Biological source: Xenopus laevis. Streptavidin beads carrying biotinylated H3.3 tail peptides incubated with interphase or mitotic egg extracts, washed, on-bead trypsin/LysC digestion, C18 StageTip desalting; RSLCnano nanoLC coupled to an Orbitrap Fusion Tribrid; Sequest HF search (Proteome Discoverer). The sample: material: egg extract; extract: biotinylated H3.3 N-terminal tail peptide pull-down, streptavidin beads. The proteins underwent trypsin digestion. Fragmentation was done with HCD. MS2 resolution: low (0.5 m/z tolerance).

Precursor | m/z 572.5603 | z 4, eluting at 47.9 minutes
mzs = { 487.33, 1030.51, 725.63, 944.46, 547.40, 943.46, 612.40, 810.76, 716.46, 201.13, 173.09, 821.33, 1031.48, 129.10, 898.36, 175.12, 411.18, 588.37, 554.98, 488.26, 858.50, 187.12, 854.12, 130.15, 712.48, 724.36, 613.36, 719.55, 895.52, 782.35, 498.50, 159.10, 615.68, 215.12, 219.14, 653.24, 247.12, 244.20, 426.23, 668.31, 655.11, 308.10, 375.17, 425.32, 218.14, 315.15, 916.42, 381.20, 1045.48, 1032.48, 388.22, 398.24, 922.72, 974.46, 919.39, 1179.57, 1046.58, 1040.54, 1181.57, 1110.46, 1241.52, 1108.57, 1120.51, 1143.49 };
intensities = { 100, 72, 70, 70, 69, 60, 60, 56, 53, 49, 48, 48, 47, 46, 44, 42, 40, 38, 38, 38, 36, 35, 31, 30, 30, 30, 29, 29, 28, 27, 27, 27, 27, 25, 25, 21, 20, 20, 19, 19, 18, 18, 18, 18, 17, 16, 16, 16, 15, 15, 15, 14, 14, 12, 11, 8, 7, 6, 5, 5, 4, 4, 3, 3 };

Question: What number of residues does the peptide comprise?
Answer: It contains 20 residues.

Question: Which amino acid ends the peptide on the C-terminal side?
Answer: It is arginine (R).

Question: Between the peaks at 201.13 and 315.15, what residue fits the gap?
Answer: They sit 114.02 apart, and that matches asparagine (N) (residue mass 114.04).

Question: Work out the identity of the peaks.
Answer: 173.09 = a2, 175.12 = y1, 201.13 = b2, 315.15 = b3, 426.23 = b4-H2O, 612.40 = y5, 613.36 = y5 13C, 615.68 = y16 3+, 655.11 = y11 2+, 668.31 = b6, 712.48 = y12 2+, 725.63 = y19 3+, 810.76 = y14 2+, 854.12 = y15 2+, 858.50 = y7, 922.72 = y16 2+, 943.46 = b17 2+

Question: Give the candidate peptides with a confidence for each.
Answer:
1) ISNEHSPVDLEAHFVPLVKR, 99%

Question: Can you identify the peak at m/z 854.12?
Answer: That peak, m/z 854.12, is y15 2+: the last 15 residues (SPVDLEAHFVPLVKR), charge 2+.

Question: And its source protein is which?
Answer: Uncharacterized protein (XELAEV_18035488mg, A0A974CG04), residues 187 to 206 (not unique: other genes encoding it, 3).

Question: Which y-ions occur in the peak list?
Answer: y1, y5, y7, y11, y12, y14, y15, y16 and y19.

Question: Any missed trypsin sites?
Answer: Yes; the enzyme missed 1, after K19.